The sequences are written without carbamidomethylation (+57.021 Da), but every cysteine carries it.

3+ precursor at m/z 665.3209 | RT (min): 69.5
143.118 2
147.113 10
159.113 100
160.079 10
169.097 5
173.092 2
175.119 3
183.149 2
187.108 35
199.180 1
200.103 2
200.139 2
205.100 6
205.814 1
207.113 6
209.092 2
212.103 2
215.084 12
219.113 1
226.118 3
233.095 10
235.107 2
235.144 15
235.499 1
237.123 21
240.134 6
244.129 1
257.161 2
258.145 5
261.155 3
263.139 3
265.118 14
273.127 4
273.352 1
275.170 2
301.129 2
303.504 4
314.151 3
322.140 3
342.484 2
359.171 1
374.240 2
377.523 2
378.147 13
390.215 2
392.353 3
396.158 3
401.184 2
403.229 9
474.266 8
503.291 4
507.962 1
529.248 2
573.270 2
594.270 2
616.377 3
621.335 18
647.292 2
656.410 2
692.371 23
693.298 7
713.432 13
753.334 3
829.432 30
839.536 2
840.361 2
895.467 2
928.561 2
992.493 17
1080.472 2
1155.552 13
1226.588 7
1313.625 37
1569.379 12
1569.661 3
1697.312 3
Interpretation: SVMTYVSAYYHAFAGAQK
Estimated confidence: 99%
Intensity explained: 76%
Protein match: Putative alpha-actinin (A0A3Q0KE94)
Taxon: Schistosoma mansoni
Order taken from the database: S1-V2, M3-V6, G15-A16
What each peak is: 147.113 = y1, 159.113 = a2, 169.097 = b2-H2O, 187.108 = b2, 200.103 = internal AQ, 205.100 = internal MT-CO, 207.113 = internal AY-CO, 215.084 = internal MT-H2O, 219.113 = internal AF, 233.095 = internal MT, 235.107 = internal AY, 235.144 = internal YV-CO, 237.123 = internal TY-CO, 257.161 = y2-H2O, 258.145 = y2-NH3, 263.139 = internal YV, 265.118 = internal TY, 275.170 = y2, 301.129 = internal YH, 322.140 = internal SAY, 378.147 = internal MTY-H2O, 396.158 = internal MTY, 401.184 = b4-H2O, 403.229 = y4, 474.266 = y5, 621.335 = y6, 692.371 = y7, 829.432 = y8, 992.493 = y9, 1155.552 = y10, 1226.588 = y11, 1313.625 = y12

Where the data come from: Sample: Schistosoma mansoni. Conditions of this sample: material: esophageal fragment; time: adult, 45 days after mouse infection. The protease here was trypsin.